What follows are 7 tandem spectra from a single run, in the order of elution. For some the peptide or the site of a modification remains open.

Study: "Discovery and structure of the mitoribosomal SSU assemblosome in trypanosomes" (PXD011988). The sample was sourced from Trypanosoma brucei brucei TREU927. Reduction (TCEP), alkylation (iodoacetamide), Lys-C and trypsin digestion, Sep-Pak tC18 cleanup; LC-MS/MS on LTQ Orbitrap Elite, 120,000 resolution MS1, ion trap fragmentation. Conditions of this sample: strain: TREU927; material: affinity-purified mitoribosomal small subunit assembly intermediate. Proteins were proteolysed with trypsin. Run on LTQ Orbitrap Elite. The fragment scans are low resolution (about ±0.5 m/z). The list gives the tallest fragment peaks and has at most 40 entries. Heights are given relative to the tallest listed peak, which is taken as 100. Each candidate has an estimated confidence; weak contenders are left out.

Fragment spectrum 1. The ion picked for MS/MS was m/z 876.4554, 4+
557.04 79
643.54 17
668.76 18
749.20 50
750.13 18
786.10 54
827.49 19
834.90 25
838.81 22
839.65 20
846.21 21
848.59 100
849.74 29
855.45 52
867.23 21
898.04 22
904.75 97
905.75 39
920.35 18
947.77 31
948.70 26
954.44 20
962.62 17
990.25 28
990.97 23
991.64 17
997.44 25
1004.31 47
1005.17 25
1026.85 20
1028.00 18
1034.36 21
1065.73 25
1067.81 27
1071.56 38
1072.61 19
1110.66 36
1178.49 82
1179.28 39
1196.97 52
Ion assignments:
m/z 643.54: y5
m/z 557.04: y9++
m/z 855.45: y15++
m/z 904.75: y16++
m/z 848.59: b14++
m/z 898.04: b15++
m/z 947.77: b16++
m/z 1004.31: b17++
m/z 954.44: b25+++
m/z 1067.81: b28+++
m/z 1071.56: y28+++ or b9-NH3
Ranking:
1. YKNEIVVQNINVQDVVIPASESRPEQIVQR with a calcium ion in place of two protons (+37.947 Da) (unlocalised), probability 0.40

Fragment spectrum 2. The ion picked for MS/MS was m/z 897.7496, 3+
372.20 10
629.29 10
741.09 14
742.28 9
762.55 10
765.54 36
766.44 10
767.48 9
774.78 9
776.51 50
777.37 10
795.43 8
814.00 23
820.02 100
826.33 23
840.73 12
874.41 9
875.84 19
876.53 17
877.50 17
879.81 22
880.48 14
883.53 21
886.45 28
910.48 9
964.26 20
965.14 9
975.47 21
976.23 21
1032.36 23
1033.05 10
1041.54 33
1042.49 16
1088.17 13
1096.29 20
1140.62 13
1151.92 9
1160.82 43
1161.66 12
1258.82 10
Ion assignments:
m/z 765.54: y7
m/z 1041.54: y9
m/z 1140.62: y10
m/z 975.47: y18++
m/z 1032.36: y19++
m/z 1096.29: y20++
m/z 1160.82: y21++
m/z 820.02: y22+++
m/z 372.20: b3
m/z 629.29: b5
m/z 741.09: b13++
m/z 776.51: b14++
m/z 826.33: b15++
m/z 964.26: b17++
m/z 876.53: y8-H2O
m/z 910.48: b8-H2O
m/z 766.44: y7 13C
m/z 1042.49: y9 13C
Ranking:
1. AYHEQLSVSEISNAVFEPASMMTK with a sodium ion in place of a proton (+21.982 Da); the site is not settled, probability 0.40

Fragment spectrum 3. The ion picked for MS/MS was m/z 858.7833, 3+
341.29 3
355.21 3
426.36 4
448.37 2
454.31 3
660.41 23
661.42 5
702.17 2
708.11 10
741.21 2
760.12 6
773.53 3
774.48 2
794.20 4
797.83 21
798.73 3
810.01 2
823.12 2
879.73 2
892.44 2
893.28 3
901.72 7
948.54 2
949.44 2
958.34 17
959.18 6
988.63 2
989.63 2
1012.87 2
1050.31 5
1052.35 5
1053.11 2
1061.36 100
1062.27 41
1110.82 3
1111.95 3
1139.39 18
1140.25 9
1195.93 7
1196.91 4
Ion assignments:
m/z 660.41: y6
m/z 773.53: y7
m/z 988.63: y9
m/z 1012.87: y18++
m/z 1061.36: y19++
m/z 708.11: y19+++
m/z 1110.82: y20++
m/z 1139.39: y21++
m/z 1195.93: y22++
m/z 797.83: y22+++
m/z 355.21: b4
m/z 454.31: b5
m/z 794.20: b15++
m/z 958.34: b18++
m/z 448.37: y4-H2O
m/z 426.36: a5
m/z 661.42: y6 13C
m/z 774.48: y7 13C
m/z 989.63: y9 13C
Ranking:
1. ALIGVPEHISFTDLASQLPPSFGR and a sodium ion in place of a proton (+21.982 Da), position not fixed by the fragments, probability 0.90
Protein's organism: Trypanosoma brucei

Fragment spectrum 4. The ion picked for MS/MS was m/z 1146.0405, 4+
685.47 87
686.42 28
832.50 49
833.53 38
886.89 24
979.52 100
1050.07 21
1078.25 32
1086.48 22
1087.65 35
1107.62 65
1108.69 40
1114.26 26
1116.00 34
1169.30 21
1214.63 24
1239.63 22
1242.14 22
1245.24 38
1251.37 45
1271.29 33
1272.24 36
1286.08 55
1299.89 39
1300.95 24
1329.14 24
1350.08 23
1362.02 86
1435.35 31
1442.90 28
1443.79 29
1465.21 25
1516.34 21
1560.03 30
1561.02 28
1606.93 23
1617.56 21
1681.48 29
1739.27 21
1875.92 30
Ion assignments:
m/z 685.47: y7
m/z 832.50: y8
m/z 979.52: y9
m/z 1107.62: y10
m/z 1271.29: y22++
m/z 1078.25: b19++
m/z 1681.48: b29++
m/z 1606.93: y28-H2O++
m/z 686.42: y7 13C
m/z 1108.69: y10 13C
Ranking:
1. TYSHPPQLTPTQLSFNDINSM(ox)YC(cam)VGNDELIQFFPEGLGGR plus a sodium ion in place of a proton (+21.982 Da), site not determined, probability 0.40

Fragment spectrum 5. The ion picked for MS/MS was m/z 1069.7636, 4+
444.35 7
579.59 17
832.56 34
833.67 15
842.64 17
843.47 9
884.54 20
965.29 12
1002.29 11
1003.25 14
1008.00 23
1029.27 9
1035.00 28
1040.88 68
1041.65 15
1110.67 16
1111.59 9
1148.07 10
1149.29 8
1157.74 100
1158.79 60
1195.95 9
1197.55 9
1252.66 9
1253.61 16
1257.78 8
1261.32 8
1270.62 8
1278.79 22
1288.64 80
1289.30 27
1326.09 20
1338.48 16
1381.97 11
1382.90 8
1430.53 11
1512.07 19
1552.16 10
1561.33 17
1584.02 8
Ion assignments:
m/z 444.35: y4
m/z 832.56: y8
m/z 1157.74: y11
m/z 579.59: y11++
m/z 1288.64: y24++
m/z 1430.53: y27++
m/z 1584.02: y29++
m/z 1110.67: b10
m/z 1270.62: b11
m/z 1261.32: b23++
m/z 1253.61: b11-NH3
m/z 833.67: y8 13C
m/z 1111.59: b10 13C
m/z 1158.79: y11 13C
Ranking:
1. EANHLNGTC(cam)IC(cam)FGQVADGLDVVQEIEQVPIDPSGFPSLK with a sodium ion in place of a proton (+21.982 Da); the site is not settled, probability 0.40

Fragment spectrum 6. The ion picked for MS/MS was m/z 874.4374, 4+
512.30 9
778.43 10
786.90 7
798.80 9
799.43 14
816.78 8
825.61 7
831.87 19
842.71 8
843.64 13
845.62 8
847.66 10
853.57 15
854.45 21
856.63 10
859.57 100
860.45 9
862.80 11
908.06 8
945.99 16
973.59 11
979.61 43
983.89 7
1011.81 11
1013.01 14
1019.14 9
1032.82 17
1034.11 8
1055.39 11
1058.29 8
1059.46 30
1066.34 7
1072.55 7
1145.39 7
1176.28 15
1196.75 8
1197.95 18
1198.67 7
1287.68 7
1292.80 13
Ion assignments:
m/z 1072.55: y9
m/z 1011.81: y18++
m/z 979.61: y26+++
m/z 983.89: b26+++
Ranking:
1. LGEC(cam)VTNFTDTAYIAHLESSVINEFHLALTK at M+1, probability 0.35
2. LGEC(cam)VTN(deam)FTDTAYIAHLESSVINEFHLALTK, probability 0.15
Either deamidation, or the instrument picked a heavier isotope.

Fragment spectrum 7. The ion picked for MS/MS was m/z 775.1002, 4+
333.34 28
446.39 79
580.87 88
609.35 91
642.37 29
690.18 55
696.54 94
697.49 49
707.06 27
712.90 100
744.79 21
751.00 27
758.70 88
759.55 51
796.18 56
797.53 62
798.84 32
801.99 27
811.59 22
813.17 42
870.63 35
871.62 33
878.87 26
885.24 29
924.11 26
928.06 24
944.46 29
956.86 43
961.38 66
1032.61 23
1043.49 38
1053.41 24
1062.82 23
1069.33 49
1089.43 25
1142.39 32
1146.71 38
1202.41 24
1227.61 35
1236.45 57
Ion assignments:
m/z 333.34: y3
m/z 446.39: y4
m/z 609.35: y5
m/z 696.54: y6
m/z 797.53: y7
m/z 944.46: y8
m/z 1146.71: y10
m/z 580.87: y15+++
m/z 924.11: y24+++
m/z 744.79: b13++
m/z 801.99: b14++
m/z 870.63: y15++ or b15++
m/z 1227.61: b11-H2O or y11-H2O
m/z 697.49: y6 13C
Ranking:
1. SQLYM(ox)GPDLADLEDHLVDSFTSYLSAR with a calcium ion in place of two protons (+37.947 Da); the site is not settled, probability 0.40